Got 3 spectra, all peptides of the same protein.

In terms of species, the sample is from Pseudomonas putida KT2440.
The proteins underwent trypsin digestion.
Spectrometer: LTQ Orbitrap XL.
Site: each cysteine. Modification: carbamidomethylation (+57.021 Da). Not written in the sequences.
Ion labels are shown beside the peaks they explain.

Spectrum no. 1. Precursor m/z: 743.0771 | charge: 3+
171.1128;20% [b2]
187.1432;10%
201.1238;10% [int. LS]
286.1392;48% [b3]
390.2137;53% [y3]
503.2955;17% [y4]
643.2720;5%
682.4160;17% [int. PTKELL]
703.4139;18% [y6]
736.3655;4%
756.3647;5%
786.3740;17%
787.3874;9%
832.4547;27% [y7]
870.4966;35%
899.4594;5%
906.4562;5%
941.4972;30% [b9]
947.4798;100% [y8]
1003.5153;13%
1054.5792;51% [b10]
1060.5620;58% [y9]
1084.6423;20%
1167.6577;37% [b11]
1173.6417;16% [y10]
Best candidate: GLDLSPTKELLIDESLIGWK, confident

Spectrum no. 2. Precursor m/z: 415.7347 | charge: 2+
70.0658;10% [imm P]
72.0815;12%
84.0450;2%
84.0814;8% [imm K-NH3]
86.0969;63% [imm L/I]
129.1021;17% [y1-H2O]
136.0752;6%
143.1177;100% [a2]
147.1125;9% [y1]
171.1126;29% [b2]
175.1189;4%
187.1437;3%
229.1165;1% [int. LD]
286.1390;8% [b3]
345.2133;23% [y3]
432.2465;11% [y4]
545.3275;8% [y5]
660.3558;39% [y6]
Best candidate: GLDLSPTK, confident

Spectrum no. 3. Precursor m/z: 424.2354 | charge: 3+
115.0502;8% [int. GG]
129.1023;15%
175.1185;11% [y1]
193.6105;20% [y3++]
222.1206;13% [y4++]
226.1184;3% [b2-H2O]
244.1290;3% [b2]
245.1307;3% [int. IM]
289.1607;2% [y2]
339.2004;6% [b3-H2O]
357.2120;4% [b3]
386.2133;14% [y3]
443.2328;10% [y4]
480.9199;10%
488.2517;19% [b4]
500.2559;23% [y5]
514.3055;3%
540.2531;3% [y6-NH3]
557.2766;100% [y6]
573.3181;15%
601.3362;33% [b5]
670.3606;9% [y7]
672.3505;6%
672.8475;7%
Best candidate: DKIMILGGGPNR, confident

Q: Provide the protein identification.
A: Carbamoyl phosphate synthase large chain (carB, Q88DU6).

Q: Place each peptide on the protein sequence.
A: GLDLSPTK (195-202), GLDLSPTKELLIDESLIGWK (195-214), DKIMILGGGPNR (559-570).

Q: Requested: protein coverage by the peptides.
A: Residue count: 32 covered of 1073 total (3%).